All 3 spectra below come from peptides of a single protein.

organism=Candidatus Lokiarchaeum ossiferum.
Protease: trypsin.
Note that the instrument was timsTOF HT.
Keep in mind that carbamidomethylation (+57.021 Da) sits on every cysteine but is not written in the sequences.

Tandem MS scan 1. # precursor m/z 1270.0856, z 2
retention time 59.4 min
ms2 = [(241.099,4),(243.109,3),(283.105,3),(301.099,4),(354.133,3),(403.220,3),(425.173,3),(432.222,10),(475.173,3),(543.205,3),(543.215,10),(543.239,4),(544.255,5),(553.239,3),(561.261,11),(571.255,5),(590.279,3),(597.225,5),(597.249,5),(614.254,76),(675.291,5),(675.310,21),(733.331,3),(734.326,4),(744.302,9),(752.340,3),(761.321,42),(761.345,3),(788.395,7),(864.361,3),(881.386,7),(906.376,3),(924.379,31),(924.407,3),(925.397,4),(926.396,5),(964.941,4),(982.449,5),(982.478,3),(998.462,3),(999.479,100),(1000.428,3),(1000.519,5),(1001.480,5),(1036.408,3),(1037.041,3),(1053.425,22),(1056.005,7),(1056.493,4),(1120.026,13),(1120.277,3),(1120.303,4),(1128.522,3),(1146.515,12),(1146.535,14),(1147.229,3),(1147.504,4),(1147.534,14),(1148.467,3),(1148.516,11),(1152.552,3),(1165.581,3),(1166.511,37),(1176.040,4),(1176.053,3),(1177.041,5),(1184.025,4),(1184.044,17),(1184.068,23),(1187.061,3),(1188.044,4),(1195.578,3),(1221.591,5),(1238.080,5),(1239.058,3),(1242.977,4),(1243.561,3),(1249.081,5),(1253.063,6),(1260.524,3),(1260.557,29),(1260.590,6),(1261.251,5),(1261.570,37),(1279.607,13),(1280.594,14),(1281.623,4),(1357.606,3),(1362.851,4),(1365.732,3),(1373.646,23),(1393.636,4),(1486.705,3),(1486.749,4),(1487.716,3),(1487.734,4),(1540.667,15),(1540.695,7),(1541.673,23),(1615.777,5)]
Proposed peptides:
1) (carb)-EQQNAFYEILNM(ox)PNLNEEQR: fairly high, 90%
Marked peaks: int QN (243.11); b(2)-H2O (283.11); y(3) (432.22); b(4) (543.22); y(4) (561.26); b(5)-NH3 (597.23); b(5) (614.25); y(5) (675.31); a(6) (733.33); b(6)-NH3 (744.30); b(6) (761.32); y(6) (788.40); b(7)-H2O (906.38); b(7) (924.38); y(8)-NH3 (982.45); y(8) (999.48); b(8)-NH3 (1036.41); b(8) (1053.43); y(17)(2+) (1056.01); y(18)(2+) (1120.03); y(9)-H2O (1128.52); y(9) (1146.52); b(9)-H2O (1148.52); b(9) (1166.51); y(19)(2+) (1184.04); parent-CH4SO(2+) (1238.08); y(10)-NH3 (1243.56); y(10) (1260.56); parent-NH3(2+) (1261.57); b(10) (1279.61); y(11) (1373.65); b(11) (1393.64); y(12) (1486.75); b(12) (1540.67); b(12) iso1 (1541.67); y(13) (1615.78)

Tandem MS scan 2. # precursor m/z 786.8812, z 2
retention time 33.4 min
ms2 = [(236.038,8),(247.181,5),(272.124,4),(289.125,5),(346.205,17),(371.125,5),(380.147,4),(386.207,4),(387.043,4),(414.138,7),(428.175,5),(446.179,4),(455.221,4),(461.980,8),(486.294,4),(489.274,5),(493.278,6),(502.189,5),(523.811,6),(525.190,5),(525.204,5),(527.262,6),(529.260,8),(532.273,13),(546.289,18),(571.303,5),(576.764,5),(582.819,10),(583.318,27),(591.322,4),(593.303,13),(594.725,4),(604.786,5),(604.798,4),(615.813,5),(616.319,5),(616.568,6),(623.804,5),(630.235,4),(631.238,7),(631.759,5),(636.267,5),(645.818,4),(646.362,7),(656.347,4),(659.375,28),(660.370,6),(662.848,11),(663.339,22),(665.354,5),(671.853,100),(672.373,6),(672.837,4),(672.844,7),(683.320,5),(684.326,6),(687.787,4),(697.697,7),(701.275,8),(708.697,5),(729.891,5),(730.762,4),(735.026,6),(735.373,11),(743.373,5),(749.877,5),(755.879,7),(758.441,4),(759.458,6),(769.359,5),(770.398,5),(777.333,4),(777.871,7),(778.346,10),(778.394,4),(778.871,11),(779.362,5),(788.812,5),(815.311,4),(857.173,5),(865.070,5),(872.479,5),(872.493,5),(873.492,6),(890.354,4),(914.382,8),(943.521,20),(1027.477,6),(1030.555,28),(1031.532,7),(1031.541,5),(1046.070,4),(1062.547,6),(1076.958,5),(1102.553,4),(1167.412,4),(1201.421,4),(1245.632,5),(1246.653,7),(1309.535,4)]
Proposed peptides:
1) DDPSQSANVLGE(me)AQK: fairly high, 85%
2) something unlisted: very low, 15%
Marked peaks: int GE(me)A (272.12); y(3) (346.21); int DPSQ (428.18); y(4) (489.27); b(5)-H2O (525.19); y(5)-NH3 (529.26); y(5) (546.29); y(11)-NH3(2+) (571.30); b(6) (630.24); y(6) (659.38); y(13)-H2O(2+) (662.85); y(13)-NH3(2+) (663.34); y(13)(2+) (671.85); b(7) (701.28); y(7) (758.44); parent-H2O(2+) (777.87); b(8) (815.31); y(8) (872.48); b(9) (914.38); y(9) (943.52); b(10) (1027.48); y(10) (1030.56); y(12) (1245.63)

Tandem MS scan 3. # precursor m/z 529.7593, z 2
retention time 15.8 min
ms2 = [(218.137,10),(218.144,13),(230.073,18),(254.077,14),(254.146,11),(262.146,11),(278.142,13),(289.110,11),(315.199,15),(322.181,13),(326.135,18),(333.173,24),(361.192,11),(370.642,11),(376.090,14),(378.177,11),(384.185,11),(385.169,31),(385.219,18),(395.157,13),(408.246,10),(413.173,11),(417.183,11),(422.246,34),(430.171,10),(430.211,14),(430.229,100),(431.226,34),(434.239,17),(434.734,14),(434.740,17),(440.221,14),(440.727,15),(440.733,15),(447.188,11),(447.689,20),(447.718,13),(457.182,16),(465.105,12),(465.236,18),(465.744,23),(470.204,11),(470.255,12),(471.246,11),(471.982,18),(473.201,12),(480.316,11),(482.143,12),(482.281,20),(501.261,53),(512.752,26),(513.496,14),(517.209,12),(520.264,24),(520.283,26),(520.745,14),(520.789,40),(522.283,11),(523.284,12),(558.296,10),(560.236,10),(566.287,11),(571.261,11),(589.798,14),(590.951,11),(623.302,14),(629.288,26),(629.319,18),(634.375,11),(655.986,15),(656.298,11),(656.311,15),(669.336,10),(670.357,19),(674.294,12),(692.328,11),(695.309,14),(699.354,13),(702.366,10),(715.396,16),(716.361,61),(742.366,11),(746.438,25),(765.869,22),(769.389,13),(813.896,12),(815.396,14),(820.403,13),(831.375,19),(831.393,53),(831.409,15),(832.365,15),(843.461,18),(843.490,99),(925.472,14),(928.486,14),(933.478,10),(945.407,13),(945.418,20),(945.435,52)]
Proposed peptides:
1) LNDSQAPKAD: high, 99%
Marked peaks: b(3)-NH3 (326.14); y(3) (333.17); int SQAP (384.19); b(4)-NH3 (413.17); y(4) (430.23); y(5) (501.26); parent-H2O(2+) (520.75); b(6) (629.29); y(6) (629.32); y(7) (716.36); y(8) (831.39); b(9) (925.47); y(9) (945.44)

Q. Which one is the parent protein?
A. Immunoglobulin G-binding protein A (spa, P38507, Staphylococcus aureus).

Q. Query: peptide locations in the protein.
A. DDPSQSANVLGEAQK (70-84), LNDSQAPKAD (85-94), EQQNAFYEILNMPNLNEEQR (161-180).

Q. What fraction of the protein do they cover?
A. 45 of 508 residues; coverage 9%.